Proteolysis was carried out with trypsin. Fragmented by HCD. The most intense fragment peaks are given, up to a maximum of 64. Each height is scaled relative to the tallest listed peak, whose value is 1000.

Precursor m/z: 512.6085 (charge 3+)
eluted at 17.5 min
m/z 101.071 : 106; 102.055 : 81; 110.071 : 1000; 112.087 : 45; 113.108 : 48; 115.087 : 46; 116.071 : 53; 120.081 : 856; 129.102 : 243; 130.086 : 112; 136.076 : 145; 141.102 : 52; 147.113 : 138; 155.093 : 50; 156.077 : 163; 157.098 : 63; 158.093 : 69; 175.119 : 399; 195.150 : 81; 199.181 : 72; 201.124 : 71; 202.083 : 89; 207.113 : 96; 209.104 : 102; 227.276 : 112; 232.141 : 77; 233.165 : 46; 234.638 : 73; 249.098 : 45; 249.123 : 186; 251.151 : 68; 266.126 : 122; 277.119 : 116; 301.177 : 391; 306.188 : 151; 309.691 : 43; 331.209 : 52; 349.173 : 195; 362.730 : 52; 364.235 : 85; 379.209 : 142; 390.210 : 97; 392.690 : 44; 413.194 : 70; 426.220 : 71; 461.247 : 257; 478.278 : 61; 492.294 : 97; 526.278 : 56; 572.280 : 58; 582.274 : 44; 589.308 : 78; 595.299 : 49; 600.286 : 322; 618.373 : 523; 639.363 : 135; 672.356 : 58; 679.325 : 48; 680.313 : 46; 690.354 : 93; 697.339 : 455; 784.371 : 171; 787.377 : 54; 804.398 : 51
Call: LLHQFLSPSSNHR (secure, 99%)
Mods: none
Mass error: +2.1 ppm
Share of listed intensity explained: 54%
Backbone bonds with an ion: 8 of 12
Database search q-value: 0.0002
Order not fixed by the main ion series: L1-H3, N11-H12
Assigned peaks:
m/z 101.071 : 106 "imm. Q"; 102.055 : 81 "?"; 110.071 : 1000 "imm. H"; 112.087 : 45 "imm. R-NH3"; 113.108 : 48 "?"; 115.087 : 46 "?"; 116.071 : 53 "?"; 120.081 : 856 "imm. F"; 129.102 : 243 "?"; 130.086 : 112 "?"; 136.076 : 145 "?"; 141.102 : 52 "?"; 147.113 : 138 "?"; 155.093 : 50 "?"; 156.077 : 163 "?"; 157.098 : 63 "?"; 158.093 : 69 "y1-NH3"; 175.119 : 399 "y1"; 195.150 : 81 "?"; 199.181 : 72 "a2"; 201.124 : 71 "LS internal"; 202.083 : 89 "SN internal"; 207.113 : 96 "?"; 209.104 : 102 "?"; 227.276 : 112 "?"; 232.141 : 77 "?"; 233.165 : 46 "?"; 234.638 : 73 "?"; 249.098 : 45 "?"; 249.123 : 186 "?"; 251.151 : 68 "LH internal"; 266.126 : 122 "HQ internal"; 277.119 : 116 "?"; 301.177 : 391 "?"; 306.188 : 151 "?"; 309.691 : 43 "?"; 331.209 : 52 "?"; 349.173 : 195 "y6^2"; 362.730 : 52 "?"; 364.235 : 85 "b3"; 379.209 : 142 "LHQ internal"; 390.210 : 97 "?"; 392.690 : 44 "y7^2"; 413.194 : 70 "HQF internal"; 426.220 : 71 "y3"; 461.247 : 257 "?"; 478.278 : 61 "?"; 492.294 : 97 "b4"; 526.278 : 56 "LHQF internal"; 572.280 : 58 "?"; 582.274 : 44 "y5-H2O"; 589.308 : 78 "?"; 595.299 : 49 "?"; 600.286 : 322 "y5"; 618.373 : 523 "?"; 639.363 : 135 "b5"; 672.356 : 58 "?"; 679.325 : 48 "y6-H2O"; 680.313 : 46 "y6-NH3"; 690.354 : 93 "?"; 697.339 : 455 "y6"; 784.371 : 171 "y7"; 787.377 : 54 "?"; 804.398 : 51 "?"